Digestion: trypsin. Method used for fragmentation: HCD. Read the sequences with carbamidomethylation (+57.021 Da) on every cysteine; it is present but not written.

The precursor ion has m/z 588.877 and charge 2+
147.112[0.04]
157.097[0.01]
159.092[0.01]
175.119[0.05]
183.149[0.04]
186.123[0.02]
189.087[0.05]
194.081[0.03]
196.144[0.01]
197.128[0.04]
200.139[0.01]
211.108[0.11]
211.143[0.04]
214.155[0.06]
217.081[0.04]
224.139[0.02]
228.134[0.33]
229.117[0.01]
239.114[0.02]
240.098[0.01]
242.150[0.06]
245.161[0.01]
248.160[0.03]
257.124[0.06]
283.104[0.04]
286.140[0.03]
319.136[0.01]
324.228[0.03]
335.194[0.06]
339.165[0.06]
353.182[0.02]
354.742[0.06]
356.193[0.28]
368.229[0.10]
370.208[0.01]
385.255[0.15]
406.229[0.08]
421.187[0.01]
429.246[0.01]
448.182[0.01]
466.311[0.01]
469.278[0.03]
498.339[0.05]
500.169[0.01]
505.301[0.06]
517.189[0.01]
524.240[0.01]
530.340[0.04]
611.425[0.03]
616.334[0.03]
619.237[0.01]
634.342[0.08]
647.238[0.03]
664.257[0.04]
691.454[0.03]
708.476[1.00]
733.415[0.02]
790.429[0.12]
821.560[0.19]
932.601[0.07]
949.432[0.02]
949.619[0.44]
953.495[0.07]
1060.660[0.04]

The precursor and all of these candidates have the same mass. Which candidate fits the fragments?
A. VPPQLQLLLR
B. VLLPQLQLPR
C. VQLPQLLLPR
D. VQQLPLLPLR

D.

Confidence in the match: 0.99
Peak annotations: 175.119: y1; 385.255: y3; 498.339: y4; 611.425: y5; 708.476: y6; 354.742: y6(2+); 821.560: y7; 949.619: y8; 228.134: b2; 356.193: b3; 469.278: b4; 368.229: y3-NH3; 691.454: y6-NH3; 932.601: y8-NH3; 1060.660: y9-NH3; 211.108: b2-NH3; 339.165: b3-NH3; 200.139: a2; 183.149: int(LP-CO); 211.143: int(LP); 214.155: int(QL-CO); 242.150: int(QL); 257.124: int(QQ); 324.228: int(LPL); 370.208: int(QQL)
Probable co-eluting peptide: SEEGNFFYGVEVASTK (3+, m/z 588.61): 147.112: y1; 217.081: b2; 248.160: y2; 335.194: y3; 406.229: y4; 505.301: y5; 517.189: b5; 634.342: y6; 664.257: b6; 790.429: y8; 953.495: y9